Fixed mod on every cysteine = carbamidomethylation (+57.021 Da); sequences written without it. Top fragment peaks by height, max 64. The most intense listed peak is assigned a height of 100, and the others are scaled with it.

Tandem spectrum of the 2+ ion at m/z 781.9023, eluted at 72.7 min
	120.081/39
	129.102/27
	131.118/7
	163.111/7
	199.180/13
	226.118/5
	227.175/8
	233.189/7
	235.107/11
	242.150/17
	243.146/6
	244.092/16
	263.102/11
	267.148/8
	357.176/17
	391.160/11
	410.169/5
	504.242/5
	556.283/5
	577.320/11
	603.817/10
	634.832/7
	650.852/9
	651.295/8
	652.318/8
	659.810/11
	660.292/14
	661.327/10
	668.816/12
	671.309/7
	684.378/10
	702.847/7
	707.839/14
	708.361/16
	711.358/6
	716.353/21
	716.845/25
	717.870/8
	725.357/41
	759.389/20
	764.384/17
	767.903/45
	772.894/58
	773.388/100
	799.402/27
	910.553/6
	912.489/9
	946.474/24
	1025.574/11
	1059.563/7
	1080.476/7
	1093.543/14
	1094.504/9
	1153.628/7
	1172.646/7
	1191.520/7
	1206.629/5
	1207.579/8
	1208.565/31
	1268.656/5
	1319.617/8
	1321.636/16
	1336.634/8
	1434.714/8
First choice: LLQDFFNGRDLN(-17.03)K
P(correct): 40%
Next best: LLQDFFN(-17.03)GRDLNK (prob. 35%)
Neutral mass: 1561.790 Da
Labelled peaks, assuming the first: 120.08 immonium F; 129.10 y1-18; 199.18 a2; 226.12 y2-18; 227.18 b2; 235.11 DF-28 internal; 242.15 LQ internal; 244.09 QD internal; 263.10 DF internal; 357.18 LQD internal; 391.16 QDF internal; 410.17 DFF internal; 504.24 LQDF internal; 659.81 y11-18^2+; 668.82 y11^2+; 716.35 y12-18^2+; 716.85 y12-17^2+; 725.36 y12^2+; 772.89 precursor-18^2+; 773.39 precursor-17^2+; 799.40 y7; 946.47 y8; 1093.54 y9; 1208.57 y10; 1336.63 y11

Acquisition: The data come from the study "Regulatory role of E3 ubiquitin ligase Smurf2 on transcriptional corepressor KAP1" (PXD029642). The analysed material came from Homo sapiens. The sample: strain: HEK293T; material: cells; genotype: FLAG-KAP1 overexpression. The enzyme used for digestion was trypsin. Acquired on Q Exactive with HCD.